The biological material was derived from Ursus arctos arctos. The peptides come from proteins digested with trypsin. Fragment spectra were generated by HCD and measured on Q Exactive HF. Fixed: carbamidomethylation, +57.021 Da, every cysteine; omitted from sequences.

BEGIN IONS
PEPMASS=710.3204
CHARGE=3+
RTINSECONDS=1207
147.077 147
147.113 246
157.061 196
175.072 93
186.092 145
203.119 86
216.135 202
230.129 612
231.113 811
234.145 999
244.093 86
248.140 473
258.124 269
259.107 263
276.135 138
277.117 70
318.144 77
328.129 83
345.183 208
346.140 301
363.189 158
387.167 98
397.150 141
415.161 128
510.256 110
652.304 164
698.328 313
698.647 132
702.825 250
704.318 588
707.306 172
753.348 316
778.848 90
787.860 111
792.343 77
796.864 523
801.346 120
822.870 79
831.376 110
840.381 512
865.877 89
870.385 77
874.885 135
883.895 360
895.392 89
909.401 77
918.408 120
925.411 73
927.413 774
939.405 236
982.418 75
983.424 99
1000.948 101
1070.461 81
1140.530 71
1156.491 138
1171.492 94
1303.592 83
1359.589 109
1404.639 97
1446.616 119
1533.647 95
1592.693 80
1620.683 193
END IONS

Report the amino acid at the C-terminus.
Lysine, K.

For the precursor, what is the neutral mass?
2127.939 Da, calculated as (m/z − 1.00728) × 3.

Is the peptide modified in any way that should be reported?
No, nothing to report.

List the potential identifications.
{"QFSSSSTTYNRGDSTFESK": "99%"}

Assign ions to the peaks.
int(SS-CO) (147.077) | y1 (147.113) | int(SS-H2O) (157.061) | int(SS) (175.072) | y2-H2O (216.135) | y2 (234.145) | a2 (248.140) | b2-H2O (258.124) | b2-NH3 (259.107) | b2 (276.135) | int(FE) (277.117) | b3-NH3 (346.140) | y3 (363.189) | y4 (510.256) | y11 2+ (652.304) | y12 2+ (702.825) | precursor-H2O 3+ (704.318) | b7-H2O (707.306) | y13 2+ (753.348) | y14-H2O 2+ (787.860) | y14 2+ (796.864) | b15-H2O 2+ (801.346) | y15-H2O 2+ (831.376) | y15 2+ (840.381) | y8 (870.385) | b16-H2O 2+ (874.885) | y17-H2O 2+ (918.408) | y17 2+ (927.413) | b17-H2O 2+ (939.405) | y18 2+ (1000.948) | y10 (1140.530) | y11 (1303.592) | y12 (1404.639)

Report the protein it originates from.
Fibrinogen alpha chain (A0A452RFM8, Ursus americanus), residues 770 to 788; it is shared, with other genes numbering 2.

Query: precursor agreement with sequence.
Error +2.3 ppm vs. calculated m/z 710.3188.

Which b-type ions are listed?
b2.

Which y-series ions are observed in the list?
y1, y2, y3, y4, y8, y10, y11, y12, y13, y14, y15, y17 and y18.